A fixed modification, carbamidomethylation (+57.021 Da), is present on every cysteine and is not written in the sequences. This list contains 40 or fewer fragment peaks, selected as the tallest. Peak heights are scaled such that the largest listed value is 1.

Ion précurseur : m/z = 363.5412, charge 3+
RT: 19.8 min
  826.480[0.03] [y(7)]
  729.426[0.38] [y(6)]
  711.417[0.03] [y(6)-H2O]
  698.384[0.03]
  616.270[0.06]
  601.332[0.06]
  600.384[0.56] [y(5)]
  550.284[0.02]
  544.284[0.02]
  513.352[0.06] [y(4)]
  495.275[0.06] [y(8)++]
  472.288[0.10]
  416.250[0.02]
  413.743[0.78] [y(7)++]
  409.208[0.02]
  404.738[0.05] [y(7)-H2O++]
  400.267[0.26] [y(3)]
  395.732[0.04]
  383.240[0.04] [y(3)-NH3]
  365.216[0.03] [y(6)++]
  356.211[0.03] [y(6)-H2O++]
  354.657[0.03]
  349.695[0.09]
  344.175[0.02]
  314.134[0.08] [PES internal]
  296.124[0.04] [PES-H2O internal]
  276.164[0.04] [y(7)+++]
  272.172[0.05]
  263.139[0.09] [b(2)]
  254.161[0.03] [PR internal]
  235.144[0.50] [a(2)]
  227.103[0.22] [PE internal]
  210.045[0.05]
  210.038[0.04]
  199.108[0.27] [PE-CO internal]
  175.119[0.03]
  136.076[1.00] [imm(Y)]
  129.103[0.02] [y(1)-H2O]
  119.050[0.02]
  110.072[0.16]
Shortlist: {"VYPESIPRK": "99%"}
Mods: none; Precursor error: -0.8 ppm; Cleavages seen: 6 of 8; Protein match: RPA-related protein RADX (RADX, Q6NSI4); Location: 701-709; Species: Homo sapiens; Stretches of unproven order: P7-K9

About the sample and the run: organism=Homo sapiens. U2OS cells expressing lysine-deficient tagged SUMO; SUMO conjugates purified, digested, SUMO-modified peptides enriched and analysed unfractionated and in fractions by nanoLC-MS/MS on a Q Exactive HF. Recorded for this sample: strain: U2OS; material: cells; method: Q Exactive HF; fraction: F3. The protease here was trypsin. Dissociation method: HCD.